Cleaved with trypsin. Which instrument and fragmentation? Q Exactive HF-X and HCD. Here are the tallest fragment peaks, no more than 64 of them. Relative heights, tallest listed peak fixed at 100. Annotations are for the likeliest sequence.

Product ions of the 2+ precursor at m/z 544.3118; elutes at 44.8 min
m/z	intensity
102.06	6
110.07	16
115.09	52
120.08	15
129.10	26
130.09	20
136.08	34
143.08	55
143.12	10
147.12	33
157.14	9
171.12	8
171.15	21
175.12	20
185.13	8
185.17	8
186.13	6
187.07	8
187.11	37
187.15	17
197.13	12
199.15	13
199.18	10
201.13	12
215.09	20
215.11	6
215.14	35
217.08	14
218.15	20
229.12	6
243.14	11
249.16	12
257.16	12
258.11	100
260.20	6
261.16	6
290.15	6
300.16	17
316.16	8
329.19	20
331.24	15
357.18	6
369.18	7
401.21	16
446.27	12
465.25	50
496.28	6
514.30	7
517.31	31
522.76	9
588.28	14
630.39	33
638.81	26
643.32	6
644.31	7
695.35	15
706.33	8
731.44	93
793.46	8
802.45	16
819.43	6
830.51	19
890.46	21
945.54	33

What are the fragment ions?
258.11 b3, 731.44 y7, 143.08 b2, 115.09 a2, 187.11 DV-28 internal, 215.14 TI internal, 945.54 y9, 147.12 y1, 630.39 y6, 517.31 y5, 129.10 y1-18, 218.15 y2, 329.19 a4, 130.09 y1-17, 830.51 y8, 187.15 TI-28 internal, 300.16 IAD internal, 401.21 TIAD internal, 331.24 y3, 201.13 y2-17, 197.13 TI-18 internal, 446.27 y4, 157.14 IA-28 internal, 316.16 DVT internal, 185.13 IA internal, 187.07 AD internal, 215.11 DV internal, 229.12 DI internal, 357.18 b4

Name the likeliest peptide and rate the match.
AADVTIADIAK
Confidence in the match: 0.99

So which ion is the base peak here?
Identity of m/z 258.11: b3 - the first 3 residues (AAD), charge 1+.

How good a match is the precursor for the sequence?
Calculation gives m/z 544.3033, hence an error of +15.6 ppm.

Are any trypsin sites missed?
No.